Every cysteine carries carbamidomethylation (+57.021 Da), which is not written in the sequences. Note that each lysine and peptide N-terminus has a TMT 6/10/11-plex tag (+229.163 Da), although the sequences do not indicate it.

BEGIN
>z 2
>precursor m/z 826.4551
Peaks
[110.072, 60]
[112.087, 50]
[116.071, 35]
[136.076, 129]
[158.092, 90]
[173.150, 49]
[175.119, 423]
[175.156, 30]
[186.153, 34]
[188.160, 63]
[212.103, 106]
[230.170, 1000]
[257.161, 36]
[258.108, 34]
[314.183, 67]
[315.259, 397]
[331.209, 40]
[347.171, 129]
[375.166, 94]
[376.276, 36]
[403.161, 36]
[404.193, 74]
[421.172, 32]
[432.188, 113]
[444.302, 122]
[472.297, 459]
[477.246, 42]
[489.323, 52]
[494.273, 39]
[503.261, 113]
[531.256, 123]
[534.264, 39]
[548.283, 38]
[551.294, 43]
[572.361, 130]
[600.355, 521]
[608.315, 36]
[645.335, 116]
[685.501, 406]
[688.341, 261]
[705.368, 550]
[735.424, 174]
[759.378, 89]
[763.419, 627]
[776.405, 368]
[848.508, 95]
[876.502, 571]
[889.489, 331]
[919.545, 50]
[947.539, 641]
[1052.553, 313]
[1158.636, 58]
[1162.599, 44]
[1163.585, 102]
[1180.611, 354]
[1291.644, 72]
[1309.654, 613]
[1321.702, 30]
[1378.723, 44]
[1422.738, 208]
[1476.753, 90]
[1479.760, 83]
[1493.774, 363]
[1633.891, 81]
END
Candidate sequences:
- IEQYLAPGGYGVR, probability 99%
PTMs: only the fixed ones | Mass error: +1.5 ppm | Observed mass: 1650.896 Da | Order taken from the database: none
Labelled peaks: 230.170 is whole tag, 947.539 is b6, 763.419 is b4, 1309.654 is y12, 876.502 is b5, 705.368 is y7, 600.355 is b3, 472.297 is b2, 175.119 is y1, 315.259 is a1, 776.405 is y8, 1180.611 is y11, 889.489 is y9, 1052.553 is y10, 688.341 is y7-17, 735.424 is a4, 572.361 is a3, 136.076 is immonium Y, 531.256 is internal-PGGYGV, 444.302 is a2, 432.188 is internal-PGGYG, 212.103 is internal-PGG, 1163.585 is y11-17, 848.508 is a5, 375.166 is internal-PGGY, 158.092 is y1-17, 759.378 is y8-17, 1291.644 is y12-18, 314.183 is y3-17, 1158.636 is b9, 919.545 is a6, 112.087 is immonium R-17, 1378.723 is b11, 551.294 is y5, 477.246 is y4-17, 331.209 is y3, 494.273 is y4, 534.264 is y5-17, 403.161 is internal-EQY-18, 608.315 is y6, 257.161 is y2-17, 258.108 is internal-EQ, 421.172 is internal-EQY, 1321.702 is b10

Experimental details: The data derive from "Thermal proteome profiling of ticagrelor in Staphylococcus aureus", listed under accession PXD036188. The sample was taken from Staphylococcus aureus. Experimental condition: tmt mix: ticagrelor doses and temperatures (2D thermal proteome profiling). Protein digestion was performed with trypsin. The instrument used was Q Exactive.